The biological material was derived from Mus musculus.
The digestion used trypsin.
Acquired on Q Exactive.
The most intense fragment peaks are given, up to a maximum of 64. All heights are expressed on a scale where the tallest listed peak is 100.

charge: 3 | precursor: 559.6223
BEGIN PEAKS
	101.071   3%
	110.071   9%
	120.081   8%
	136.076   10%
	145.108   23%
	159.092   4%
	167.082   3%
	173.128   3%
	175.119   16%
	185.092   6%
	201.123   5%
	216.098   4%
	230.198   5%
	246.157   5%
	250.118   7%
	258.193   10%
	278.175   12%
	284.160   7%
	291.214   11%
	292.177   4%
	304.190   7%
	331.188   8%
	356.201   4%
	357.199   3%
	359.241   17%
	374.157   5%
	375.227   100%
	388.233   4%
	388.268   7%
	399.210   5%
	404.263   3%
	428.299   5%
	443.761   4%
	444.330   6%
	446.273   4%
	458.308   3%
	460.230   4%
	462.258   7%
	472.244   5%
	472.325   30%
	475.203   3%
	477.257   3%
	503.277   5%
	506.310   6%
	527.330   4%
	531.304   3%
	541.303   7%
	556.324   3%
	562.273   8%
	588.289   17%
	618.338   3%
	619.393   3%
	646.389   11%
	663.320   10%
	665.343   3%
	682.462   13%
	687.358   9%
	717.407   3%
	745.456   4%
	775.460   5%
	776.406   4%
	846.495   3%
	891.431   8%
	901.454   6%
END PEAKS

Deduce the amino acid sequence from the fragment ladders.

Given a precursor m/z of 559.6223 and a charge of 3+, the neutral mass equals 1675.845 Da.

y series from the C-terminal end, starting value H2O + H+ (19.018):
y1 175.119: +156.101 = R
y3 399.210: +224.091 = a mass that would fit H + S
y4 562.273: +163.063 = Y
y5 663.320: +101.047 = T
y6 776.406: +113.086 = L/I
y7 891.431: +115.025 = D
Remainder from the last y ion to MH+: 785.42 = a stretch of undetermined residues

With a proton (1.007) as the starting point, the b ladder from the N-terminus reads:
b1 331.188: +330.181 = W with the terminal +144.10
b2 460.230: +129.042 = E
b3 588.289: +128.059 = Q
b4 687.358: +99.069 = V
b6 901.454: +214.096 = a mass that would fit D + V

b 687.358 plus y 891.431 differs from the neutral mass plus two protons by 99.07 = V

Reading, N- to C-terminus: [+144.1021]-WEQVVDLTY(224.091 Da)R (unresolved stretches are given as masses). L = Leu or Ile.

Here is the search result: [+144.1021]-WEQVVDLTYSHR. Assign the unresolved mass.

SH weighs 224.091, for the gap of 224.091.
Calculated mass 1675.844 Da; observed 1675.845 Da.

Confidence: 99%
Matched peaks:
175.119  y(1) +R
399.210  y(3) +SH
562.273  y(4) +Y
663.320  y(5) +T
776.406  y(6) +L
891.431  y(7) +D
331.188  b(1) +[+144.1021]-W
460.230  b(2) +E
588.289  b(3) +Q
687.358  b(4) +V
901.454  b(6) +VD
101.071  Q immonium
110.071  H immonium
136.076  Y immonium
159.092  W immonium
145.108  tag ion